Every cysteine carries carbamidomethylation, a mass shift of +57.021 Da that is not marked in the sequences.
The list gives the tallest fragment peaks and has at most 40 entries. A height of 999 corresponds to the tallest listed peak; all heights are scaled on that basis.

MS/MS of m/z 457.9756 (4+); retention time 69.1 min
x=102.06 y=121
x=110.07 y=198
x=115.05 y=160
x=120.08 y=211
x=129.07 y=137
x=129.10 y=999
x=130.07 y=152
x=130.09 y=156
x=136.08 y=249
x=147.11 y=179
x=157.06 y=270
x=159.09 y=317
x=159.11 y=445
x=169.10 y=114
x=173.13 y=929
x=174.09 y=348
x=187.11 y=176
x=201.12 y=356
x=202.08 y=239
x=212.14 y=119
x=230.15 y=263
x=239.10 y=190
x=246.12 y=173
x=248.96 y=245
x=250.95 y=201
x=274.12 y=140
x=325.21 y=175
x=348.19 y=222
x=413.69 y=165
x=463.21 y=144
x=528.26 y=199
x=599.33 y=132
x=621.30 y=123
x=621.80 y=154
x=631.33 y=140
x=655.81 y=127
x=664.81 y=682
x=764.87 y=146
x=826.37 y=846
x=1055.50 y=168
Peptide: NSVSLSWTKPEHDGGSK
Match confidence: 0.99
Could also be: none found
Formula: C78H121N23O28
Theoretical neutral mass: 1827.8751 Da
Precursor mass error: -1.0 ppm
Explained intensity: 80%
Neutral mass: 1827.873 Da
Residues whose order the peaks leave open: N1-S2, S4-L5, T8-K9, P10-H12, G14-S16
Assignments:
102.06 imm. E
110.07 imm. H
115.05 internal GG
129.10 y1-18
130.09 y1-17
147.11 y1
159.09 imm. W
159.11 internal SV-28
169.10 internal SV-18
173.13 internal SL-28
174.09 a2
187.11 internal SV
201.12 internal SL
202.08 b2
212.14 internal TK-18
230.15 internal TK
246.12 internal SW-28
274.12 internal SW
348.19 y4
413.69 y8(2+)
463.21 y5
528.26 y10(2+)
621.30 y11(2+)
621.80 y11(2+) M+1
655.81 y12-18(2+)
664.81 y12(2+)
764.87 y14(2+)
826.37 y8
1055.50 y10

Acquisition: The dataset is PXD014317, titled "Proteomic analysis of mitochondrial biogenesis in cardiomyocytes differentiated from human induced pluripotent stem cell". Organisms in this study: Homo sapiens and Mus musculus. Sample details: material: iPSC-derived cardiomyocytes; time: day 105 of differentiation; extract: mitochondria-enriched protein extract. Protease: trypsin. Data were collected on Q Exactive.